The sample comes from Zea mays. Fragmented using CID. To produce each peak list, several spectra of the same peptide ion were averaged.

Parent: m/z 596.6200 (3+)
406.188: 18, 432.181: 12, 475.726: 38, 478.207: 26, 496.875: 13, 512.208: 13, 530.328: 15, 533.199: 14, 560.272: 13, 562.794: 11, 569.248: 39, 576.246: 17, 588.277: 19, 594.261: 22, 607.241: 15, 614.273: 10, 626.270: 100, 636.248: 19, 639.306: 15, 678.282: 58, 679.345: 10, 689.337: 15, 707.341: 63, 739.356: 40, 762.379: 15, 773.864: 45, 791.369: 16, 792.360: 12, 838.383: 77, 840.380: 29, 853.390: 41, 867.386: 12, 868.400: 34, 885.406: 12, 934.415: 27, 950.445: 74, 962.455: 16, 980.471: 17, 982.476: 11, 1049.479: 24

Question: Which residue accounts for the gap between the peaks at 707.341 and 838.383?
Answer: The gap is 131.042, which matches methionine (M), residue mass 131.040.

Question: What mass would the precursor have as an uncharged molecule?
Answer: The calculation (m/z − 1.00728) × 3 returns 1786.838 Da.

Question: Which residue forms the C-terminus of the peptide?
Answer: K, that is, lysine.

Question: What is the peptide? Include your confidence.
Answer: FKGC(cam)TLMPNIGYGSDK
Assignment confidence: 99%
Lower-ranked matches: none found

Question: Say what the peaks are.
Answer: 406.19 (y4); 432.18 (int(GC(cam)TL)); 475.73 (y9++); 569.25 (y5); 576.25 (b5-H2O); 594.26 (b5); 626.27 (y6); 639.31 (y12-H2O++); 679.35 (a6); 689.34 (b6-H2O); 707.34 (b6); 739.36 (y7); 838.38 (b7); 853.39 (y8); 950.45 (y9); 1049.48 (b9)

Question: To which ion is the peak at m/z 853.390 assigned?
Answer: Peak m/z 853.390 -> y8: the last 8 residues (NIGYGSDK), charge 1+.

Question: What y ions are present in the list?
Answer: y4, y5, y6, y7, y8 and y9.

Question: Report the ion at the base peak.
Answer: m/z 626.270 is due to y6, that is, the last 6 residues (GYGSDK), charge 1+.